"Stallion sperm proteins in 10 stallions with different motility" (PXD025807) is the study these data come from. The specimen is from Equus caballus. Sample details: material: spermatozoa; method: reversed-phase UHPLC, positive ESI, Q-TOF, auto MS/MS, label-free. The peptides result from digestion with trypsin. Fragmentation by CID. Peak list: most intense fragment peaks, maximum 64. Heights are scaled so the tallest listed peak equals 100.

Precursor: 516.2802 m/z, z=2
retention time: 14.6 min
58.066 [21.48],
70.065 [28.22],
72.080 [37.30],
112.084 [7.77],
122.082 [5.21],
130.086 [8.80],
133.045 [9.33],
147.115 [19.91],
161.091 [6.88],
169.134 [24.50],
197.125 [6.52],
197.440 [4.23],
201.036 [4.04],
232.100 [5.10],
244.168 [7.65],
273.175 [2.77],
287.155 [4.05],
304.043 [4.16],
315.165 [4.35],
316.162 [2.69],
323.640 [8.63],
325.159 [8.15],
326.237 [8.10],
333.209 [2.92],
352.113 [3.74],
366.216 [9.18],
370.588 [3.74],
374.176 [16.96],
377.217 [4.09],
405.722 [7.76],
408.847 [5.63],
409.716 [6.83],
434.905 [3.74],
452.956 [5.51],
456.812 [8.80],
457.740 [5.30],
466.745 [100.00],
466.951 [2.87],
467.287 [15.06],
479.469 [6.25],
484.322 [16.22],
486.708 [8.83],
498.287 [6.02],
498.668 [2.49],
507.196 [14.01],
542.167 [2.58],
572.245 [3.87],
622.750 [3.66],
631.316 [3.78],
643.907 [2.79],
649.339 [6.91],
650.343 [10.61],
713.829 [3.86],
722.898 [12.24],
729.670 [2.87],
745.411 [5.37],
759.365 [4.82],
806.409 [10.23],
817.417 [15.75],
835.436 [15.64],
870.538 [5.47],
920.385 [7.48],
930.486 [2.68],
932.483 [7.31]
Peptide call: VPSVQMGSVK
Confidence in the match: fairly confident, 95%
Mods: none
Elemental formula: C44H78N12O14S
Error: -2.2 ppm
Intensity explained: 48%
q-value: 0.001
Interpreted peaks: 147.115 (y1), 333.209 (y3), 649.339 (y6), 835.436 (y8), 932.483 (y9), 466.745 (y9²⁺), 197.125 (b2), 130.086 (y1-NH3), 631.316 (y6-H2O), 316.162 (y6-H2O²⁺), 817.417 (y8-H2O), 409.716 (y8-NH3²⁺), 457.740 (y9-H2O²⁺), 169.134 (a2), 315.165 (internal-SVQ), 70.065 (imm P), 72.080 (imm V)